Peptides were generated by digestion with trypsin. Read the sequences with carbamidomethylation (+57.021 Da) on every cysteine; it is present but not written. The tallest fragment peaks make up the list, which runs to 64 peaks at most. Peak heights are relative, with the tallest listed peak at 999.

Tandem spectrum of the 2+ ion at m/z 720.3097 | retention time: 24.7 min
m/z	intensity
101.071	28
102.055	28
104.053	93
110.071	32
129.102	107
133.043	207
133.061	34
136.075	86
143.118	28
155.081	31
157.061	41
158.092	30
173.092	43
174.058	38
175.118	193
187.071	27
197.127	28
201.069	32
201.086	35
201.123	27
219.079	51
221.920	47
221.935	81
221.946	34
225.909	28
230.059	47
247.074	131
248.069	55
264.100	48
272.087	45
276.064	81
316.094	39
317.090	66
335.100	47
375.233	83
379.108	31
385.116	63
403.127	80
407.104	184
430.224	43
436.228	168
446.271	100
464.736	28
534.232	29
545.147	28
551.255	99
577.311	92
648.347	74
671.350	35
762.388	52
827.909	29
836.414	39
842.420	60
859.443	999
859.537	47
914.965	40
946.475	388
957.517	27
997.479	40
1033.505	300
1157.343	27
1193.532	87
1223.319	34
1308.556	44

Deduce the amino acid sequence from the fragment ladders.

The neutral mass is 1438.605 Da for the 2+ precursor at m/z 720.3097.

y series, read from the C-terminus, beginning at water plus a proton (19.018):
y1 175.118: +156.100 = R
y3 375.233: +200.115 = perhaps L/I + S, or T + V (order unknown)
y4 446.271: +71.038 = A
y5 577.311: +131.040 = M
y6 648.347: +71.036 = A
y7 762.388: +114.041 = N
y8 859.443: +97.055 = P
y9 946.475: +87.032 = S
y10 1033.505: +87.030 = S
y11 1193.532: +160.027 = C(+57.02)
y12 1308.556: +115.024 = D
Delta mass, final y ion to intact peptide (MH+): 131.06 = M

We read the b series from the N-terminus, starting from a proton (1.007):
b2 247.074: +246.067 = perhaps D + M (order unknown)
b3 407.104: +160.030 = C(+57.02)

From these steps alone: MDCSSPNAMA[200.115 Da]R.

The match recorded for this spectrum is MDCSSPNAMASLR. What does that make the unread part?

200.115 = SL (calculated 200.116)
Its calculated mass is 1438.600 Da, and the precursor gives 1438.605.

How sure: 99%
Peaks accounted for: y8 at 859.443 | y9 at 946.475 | y10 at 1033.505 | immonium C(cam) at 133.043 | y1 at 175.118 | b3 at 407.104 | b2 at 247.074 | y4 at 446.271 | immonium M at 104.053 | y5 at 577.311 | y11 at 1193.532 | y3 at 375.233 | internal DC at 276.064 | y6 at 648.347 | internal CSS-H2O at 317.090 | y8-NH3 at 842.420 | internal CS at 248.069 | y7 at 762.388 | a2 at 219.079 | internal CS-H2O at 230.059 | internal CSS at 335.100 | y12 at 1308.556 | y8(2+) at 430.224 | a3 at 379.108 | y1-NH3 at 158.092 | y9-H2O(2+) at 464.736 | internal SL at 201.123